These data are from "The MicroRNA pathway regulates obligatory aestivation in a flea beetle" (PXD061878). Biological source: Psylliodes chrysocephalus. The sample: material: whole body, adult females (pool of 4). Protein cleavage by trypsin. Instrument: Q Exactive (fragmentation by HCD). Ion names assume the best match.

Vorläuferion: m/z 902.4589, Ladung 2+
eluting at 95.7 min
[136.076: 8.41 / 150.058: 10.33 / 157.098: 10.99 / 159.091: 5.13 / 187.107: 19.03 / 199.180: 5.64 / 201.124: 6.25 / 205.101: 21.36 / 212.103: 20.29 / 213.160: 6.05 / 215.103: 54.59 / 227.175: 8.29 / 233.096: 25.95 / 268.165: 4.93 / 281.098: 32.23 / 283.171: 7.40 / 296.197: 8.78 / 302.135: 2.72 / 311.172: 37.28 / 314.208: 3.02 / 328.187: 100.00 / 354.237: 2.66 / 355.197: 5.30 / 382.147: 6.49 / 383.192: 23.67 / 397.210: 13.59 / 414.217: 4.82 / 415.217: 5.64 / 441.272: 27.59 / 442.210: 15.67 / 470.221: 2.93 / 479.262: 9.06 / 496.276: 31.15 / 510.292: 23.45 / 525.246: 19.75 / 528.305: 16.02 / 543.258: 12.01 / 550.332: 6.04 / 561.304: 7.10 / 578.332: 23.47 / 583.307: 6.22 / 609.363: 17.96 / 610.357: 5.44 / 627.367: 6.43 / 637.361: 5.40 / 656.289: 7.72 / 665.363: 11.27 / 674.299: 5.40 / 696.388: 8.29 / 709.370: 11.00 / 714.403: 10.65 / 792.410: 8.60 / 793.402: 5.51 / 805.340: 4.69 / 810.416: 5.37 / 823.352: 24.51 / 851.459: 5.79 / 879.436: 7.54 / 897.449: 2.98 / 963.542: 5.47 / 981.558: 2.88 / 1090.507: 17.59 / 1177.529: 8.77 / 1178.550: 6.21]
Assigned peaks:
150.058,y1
187.107,a2
199.180,int(LL-CO)
201.124,int(LS)
205.101,int(MT-CO)
212.103,int(PN)
213.160,int(VL)
215.103,b2
227.175,int(LL)
233.096,int(MT)
268.165,int(PGL)
281.098,y2
296.197,int(LLS-H2O)
311.172,int(PNV)
314.208,int(LLS)
328.187,b3
355.197,int(SPGL)
382.147,y3
441.272,b4
442.210,int(PNVM)
479.262,int(PGLPN)
510.292,b5-H2O
528.305,b5
543.258,int(PNVMT)
578.332,int(PGLPNV)
609.363,b6-H2O
627.367,b6
674.299,int(PNVMTM)
696.388,b7-H2O
714.403,b7
805.340,y7-H2O
823.352,y7
963.542,b10-H2O
981.558,b10
1090.507,y10
1177.529,y11
Top hit: DVLLSVSPGLPNVMTMM
Match confidence: high
Modified residues: none
Theoretical neutral mass: 1802.8981 Da
Share of listed intensity explained: 72%
Cleavages seen: 10 of 16
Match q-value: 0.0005
Cleavage: one end was not made by the enzyme